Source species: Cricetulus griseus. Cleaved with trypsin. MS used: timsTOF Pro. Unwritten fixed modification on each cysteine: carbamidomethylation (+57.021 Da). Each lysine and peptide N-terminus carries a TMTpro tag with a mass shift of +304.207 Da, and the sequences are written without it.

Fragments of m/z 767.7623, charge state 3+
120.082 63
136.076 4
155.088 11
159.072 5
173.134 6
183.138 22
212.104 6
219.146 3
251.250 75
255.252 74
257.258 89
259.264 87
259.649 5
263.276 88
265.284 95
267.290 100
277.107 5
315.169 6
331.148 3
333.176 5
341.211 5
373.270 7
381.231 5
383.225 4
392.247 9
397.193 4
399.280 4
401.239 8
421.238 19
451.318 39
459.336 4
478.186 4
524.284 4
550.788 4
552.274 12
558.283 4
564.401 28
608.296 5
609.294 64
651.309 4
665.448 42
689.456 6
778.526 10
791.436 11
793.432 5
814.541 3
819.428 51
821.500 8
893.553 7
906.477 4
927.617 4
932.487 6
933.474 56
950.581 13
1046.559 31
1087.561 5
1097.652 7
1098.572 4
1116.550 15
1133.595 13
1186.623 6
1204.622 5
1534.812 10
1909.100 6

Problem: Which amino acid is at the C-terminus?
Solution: Lysine (K).

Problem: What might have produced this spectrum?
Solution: SCGPLNLSAFGDLTIK, 99%

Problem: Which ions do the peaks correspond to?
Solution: 451.318 y1, 564.401 y2, 665.448 y3, 778.526 y4, 893.553 y5, 950.581 y6, 1097.652 y7, 392.247 b1, 552.274 b2, 609.294 b3, 819.428 b5, 933.474 b6, 1046.559 b7, 1133.595 b8, 1204.622 b9, 1116.550 b8-NH3, 1186.623 b9-H2O, 524.284 a2, 791.436 a5, 120.082 immonium F

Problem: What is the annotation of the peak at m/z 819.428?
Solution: Assignment for m/z 819.428: b5, i.e. the first 5 residues (SCGPL), charge 1+.

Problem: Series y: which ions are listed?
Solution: y1, y2, y3, y4, y5, y6 and y7.

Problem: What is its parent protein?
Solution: Multivesicular body subunit 12A (Mvb12a, G3H4D9), residues 228 to 243.

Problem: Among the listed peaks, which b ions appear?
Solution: b1, b2, b3, b5, b6, b7, b8 and b9.